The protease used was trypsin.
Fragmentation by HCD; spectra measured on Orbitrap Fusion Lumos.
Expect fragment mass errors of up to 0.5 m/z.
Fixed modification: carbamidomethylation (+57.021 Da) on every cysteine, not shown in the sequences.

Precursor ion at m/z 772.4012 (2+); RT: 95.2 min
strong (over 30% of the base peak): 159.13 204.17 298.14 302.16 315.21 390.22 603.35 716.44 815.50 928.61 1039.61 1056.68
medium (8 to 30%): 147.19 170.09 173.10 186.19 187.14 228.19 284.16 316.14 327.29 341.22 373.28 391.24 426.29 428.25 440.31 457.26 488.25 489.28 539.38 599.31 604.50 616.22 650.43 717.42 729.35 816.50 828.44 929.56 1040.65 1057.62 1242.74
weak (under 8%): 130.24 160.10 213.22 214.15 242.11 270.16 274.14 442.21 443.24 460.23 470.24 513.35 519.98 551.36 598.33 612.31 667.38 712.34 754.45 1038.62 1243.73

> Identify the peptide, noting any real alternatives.
DGEWQLVLNVWGK [0.99]

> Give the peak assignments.
W immonium = 159.13, y3+ = 390.22, y8+ = 928.61, y7+ = 815.50, y6+ = 716.44, b3+ = 302.16, y2+ = 204.17, y9+ = 1056.68, y5+ = 603.35, y9-NH3+ = 1039.61, y8+ iso1 = 929.56, y4+ = 489.28, b4+ = 488.25, y7+ iso1 = 816.50, y2-NH3+ = 187.14, b6+ = 729.35, y6+ iso1 = 717.42, b2+ = 173.10, y9+ iso1 = 1057.62, b5+ = 616.22, y5+ iso1 = 604.50, y9-NH3+ iso1 = 1040.65, y10+ = 1242.74, y3-NH3+ = 373.28, y2-H2O+ = 186.19, b5-NH3+ = 599.31, y1+ = 147.19, y3+ iso1 = 391.24, b3-H2O+ = 284.16, b7+ = 828.44, a4+ = 460.23, a3+ = 274.14, b4-H2O+ = 470.24, y10+ iso1 = 1243.73, b6-NH3+ = 712.34, y1-NH3+ = 130.24, b5-H2O+ = 598.33

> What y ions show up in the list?
y1, y2, y3, y4, y5, y6, y7, y8, y9 and y10.

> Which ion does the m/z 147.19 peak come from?
The peak at m/z 147.19 is y1+: the last residue (K), charge 1+.

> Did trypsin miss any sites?
Zero.

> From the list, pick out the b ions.
b2, b3, b4, b5, b6 and b7.